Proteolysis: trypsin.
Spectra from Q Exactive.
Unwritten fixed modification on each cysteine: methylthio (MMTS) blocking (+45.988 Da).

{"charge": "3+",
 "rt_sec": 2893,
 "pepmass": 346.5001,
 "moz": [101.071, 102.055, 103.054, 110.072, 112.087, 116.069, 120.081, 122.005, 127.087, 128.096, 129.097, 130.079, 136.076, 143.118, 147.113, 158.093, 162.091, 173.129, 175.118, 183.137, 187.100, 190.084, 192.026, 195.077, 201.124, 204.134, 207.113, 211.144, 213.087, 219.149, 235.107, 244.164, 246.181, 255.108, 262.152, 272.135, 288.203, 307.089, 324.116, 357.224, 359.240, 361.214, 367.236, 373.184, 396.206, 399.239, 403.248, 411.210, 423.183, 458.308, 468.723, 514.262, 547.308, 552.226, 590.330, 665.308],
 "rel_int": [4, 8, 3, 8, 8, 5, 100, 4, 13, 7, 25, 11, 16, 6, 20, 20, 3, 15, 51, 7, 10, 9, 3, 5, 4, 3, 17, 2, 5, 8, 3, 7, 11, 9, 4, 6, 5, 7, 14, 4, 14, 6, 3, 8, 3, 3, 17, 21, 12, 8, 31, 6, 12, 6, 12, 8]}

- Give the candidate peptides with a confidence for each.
  1. TDRLEVCR (0.99)

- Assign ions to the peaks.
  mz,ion
175.12,y1
468.72,y7^2+
411.21,y6^2+
158.09,y1-NH3
324.12,y2
423.18,y3
102.06,imm. E
665.31,y5
373.18,b3
112.09,imm. R-NH3
307.09,y2-NH3
552.23,y4
514.26,DRLE internal

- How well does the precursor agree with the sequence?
  The computed m/z is 346.5004; the error is therefore -0.9 ppm.

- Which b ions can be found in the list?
  b3.

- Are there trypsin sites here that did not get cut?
  The count is 1, after R3.

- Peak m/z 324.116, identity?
  m/z 324.116, ion y2, the last 2 residues (CR), charge 1+.